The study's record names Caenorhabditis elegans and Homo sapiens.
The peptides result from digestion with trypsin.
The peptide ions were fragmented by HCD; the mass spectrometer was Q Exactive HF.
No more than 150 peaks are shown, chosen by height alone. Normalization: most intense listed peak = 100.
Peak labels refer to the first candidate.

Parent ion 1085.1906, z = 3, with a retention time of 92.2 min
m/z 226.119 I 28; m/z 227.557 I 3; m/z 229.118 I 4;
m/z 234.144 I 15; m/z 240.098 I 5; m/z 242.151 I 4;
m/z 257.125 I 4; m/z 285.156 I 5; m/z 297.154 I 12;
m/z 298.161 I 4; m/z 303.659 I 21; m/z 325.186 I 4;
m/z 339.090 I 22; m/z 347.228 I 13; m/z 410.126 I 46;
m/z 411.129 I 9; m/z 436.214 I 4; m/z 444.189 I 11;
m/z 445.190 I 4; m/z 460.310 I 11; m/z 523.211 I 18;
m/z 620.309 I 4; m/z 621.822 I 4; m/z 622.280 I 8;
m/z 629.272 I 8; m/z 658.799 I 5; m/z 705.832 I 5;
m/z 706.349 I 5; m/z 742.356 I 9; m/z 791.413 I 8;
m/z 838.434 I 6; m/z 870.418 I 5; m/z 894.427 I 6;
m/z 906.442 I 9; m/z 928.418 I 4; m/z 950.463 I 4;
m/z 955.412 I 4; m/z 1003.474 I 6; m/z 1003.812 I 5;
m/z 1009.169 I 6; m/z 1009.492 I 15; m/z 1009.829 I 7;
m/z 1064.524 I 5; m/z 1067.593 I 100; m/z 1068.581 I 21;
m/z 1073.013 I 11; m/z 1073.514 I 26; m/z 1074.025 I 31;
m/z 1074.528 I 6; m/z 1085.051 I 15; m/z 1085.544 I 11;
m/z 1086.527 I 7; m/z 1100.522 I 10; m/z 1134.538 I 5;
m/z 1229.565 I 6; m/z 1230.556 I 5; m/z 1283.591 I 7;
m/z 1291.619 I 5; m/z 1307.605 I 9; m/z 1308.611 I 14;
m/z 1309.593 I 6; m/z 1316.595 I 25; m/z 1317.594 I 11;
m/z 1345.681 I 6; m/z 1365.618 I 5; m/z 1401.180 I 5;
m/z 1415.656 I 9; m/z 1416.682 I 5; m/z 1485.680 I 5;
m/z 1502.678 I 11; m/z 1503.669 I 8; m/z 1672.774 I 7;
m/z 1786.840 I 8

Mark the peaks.
234.144 (y_2 +SK) | 347.228 (y_3 +L) | 460.310 (y_4 +I) | 791.413 (y_7 +SED) | 906.442 (y_8 +D) | 1100.522 (y_10 +GH) | 1229.565 (y_11 +E) | 1316.595 (y_12 +S) | 658.799 (y_12^2) | 1415.656 (y_13 +V) | 1502.678 (y_14 +S) | 1672.774 (y_16 +GL) | 1786.840 (y_17 +N) | 950.463 (y_18^2 +L) | 1291.619 (y_24^2) | 229.118 (b_2 +DL) | 1485.680 (y_14-NH3) | 436.214 (b_4-H2O) | 285.156 (LNG internal) | 297.154 (PQA internal) | 444.189 (PQAM[Oxidation] internal) | 445.190 (SEDI internal) | 629.272 (PQAM[Oxidation]GQ internal) | 298.161 (PQA internal iso1) | 1317.594 (y_12 iso1) | 1503.669 (y_14 iso1)

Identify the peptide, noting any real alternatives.
1. DLPQAM[Oxidation]GQLQQQLNGLSVSEGHDSEDILSK (99%)

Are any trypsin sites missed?
No missed sites.

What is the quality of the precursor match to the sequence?
The error is -2.1 ppm relative to the theoretical m/z of 1085.1929.

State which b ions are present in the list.
b2.

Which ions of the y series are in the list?
y2, y3, y4, y7, y8, y10, y11, y12, y13, y14, y16, y17, y18 and y24.